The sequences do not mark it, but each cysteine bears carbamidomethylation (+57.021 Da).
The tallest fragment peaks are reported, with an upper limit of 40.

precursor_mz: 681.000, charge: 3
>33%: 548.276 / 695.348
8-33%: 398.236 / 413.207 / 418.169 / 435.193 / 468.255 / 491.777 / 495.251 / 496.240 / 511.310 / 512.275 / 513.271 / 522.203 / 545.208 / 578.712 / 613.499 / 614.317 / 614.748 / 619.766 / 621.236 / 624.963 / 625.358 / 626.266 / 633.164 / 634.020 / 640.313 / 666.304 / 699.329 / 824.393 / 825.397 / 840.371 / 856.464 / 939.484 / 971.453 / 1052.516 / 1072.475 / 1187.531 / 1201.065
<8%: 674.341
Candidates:
1. IVANNITETNFEFLCQK | 90%
PTMs: only the fixed ones | Monoisotopic mass: 2039.9986 Da | Bonds covered: 8 of 16 | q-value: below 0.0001 | Precursor neutral mass: 2039.978 Da
Ion assignments:
- y3, 435.193
- y4, 548.276
- y5, 695.348
- y6, 824.393
- y7, 971.453
- b4, 398.236
- b5, 512.275
- b6, 625.358
- y3-NH3, 418.169
- b5-NH3, 495.251
- b9-NH3, 939.484
- b10-H2O, 1052.516
- int. ANNI, 413.207

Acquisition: Conditions of this sample: organism: Macaca fascicularis; material: sperm. Digestion was done with trypsin. Spectra were acquired on timsTOF Pro.